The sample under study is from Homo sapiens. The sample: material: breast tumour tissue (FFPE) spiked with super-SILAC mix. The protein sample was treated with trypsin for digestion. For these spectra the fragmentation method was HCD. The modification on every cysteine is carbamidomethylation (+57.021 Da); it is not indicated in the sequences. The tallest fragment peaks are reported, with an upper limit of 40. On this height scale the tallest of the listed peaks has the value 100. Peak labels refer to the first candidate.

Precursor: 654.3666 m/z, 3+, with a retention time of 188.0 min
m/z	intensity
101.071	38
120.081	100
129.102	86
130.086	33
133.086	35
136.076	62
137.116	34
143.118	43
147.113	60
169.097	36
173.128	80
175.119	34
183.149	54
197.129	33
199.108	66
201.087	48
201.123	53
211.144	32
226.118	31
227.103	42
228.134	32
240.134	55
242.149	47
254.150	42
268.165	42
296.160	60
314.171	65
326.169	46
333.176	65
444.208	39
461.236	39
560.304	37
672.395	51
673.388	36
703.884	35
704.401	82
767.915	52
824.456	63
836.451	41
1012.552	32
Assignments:
y1: 147.113
y3: 333.176
y4: 461.236
y5: 560.304
y6: 673.388
y7: 836.451
y12++: 703.884
y13++: 767.915
y14++: 824.456
b2: 201.087
b3: 314.171
y1-H2O: 129.102
y1-NH3: 130.086
y4-NH3: 444.208
b3-H2O: 296.160
Imm-Q: 101.071
Imm-Y: 136.076
Peptide call: (+42.01)-ASLLQSDRVLYLVQGEK
Estimated confidence: 99%
Theoretical neutral mass: 1960.0629 Da; Precursor mass error: +7.7 ppm; Matched intensity: 44%; Cleavages seen: 10 of 16; Source protein: Dynactin subunit 4 (DCTN4, Q9UJW0)